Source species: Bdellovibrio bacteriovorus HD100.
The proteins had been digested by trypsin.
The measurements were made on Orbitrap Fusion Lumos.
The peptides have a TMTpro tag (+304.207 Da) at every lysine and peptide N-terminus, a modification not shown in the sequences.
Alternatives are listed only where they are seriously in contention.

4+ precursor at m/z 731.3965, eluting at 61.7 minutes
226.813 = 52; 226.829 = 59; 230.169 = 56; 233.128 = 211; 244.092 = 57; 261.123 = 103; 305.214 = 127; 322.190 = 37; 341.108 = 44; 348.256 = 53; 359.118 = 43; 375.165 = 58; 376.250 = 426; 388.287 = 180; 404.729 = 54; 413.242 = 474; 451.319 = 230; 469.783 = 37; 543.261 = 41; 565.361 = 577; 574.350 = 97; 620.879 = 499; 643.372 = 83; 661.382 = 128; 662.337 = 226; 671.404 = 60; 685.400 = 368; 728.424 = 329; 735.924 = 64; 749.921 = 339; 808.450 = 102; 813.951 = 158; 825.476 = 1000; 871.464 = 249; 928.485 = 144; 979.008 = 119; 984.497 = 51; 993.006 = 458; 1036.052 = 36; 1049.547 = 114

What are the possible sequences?
APTSFKEEQDNELPYNK
Confidence: 99%
Other possibilities: nothing close

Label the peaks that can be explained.
int(PY-CO) 233.128 | int(QD) 244.092 | int(PY) 261.123 | intact tag 305.214 | int(DNE-H2O) 341.108 | a1 348.256 | int(DNE) 359.118 | int(PYN) 375.165 | b1 376.250 | y4-NH3²⁺ 404.729 | y4²⁺ 413.242 | y1 451.319 | y5²⁺ 469.783 | y2 565.361 | b3 574.350 | b6²⁺ 620.879 | b4-H2O 643.372 | b4 661.382 | b7²⁺ 685.400 | y3 728.424 | b8²⁺ 749.921 | b5 808.450 | b9²⁺ 813.951 | y4 825.476 | b10²⁺ 871.464 | b11²⁺ 928.485 | b12-NH3²⁺ 984.497 | b12²⁺ 993.006 | b13²⁺ 1049.547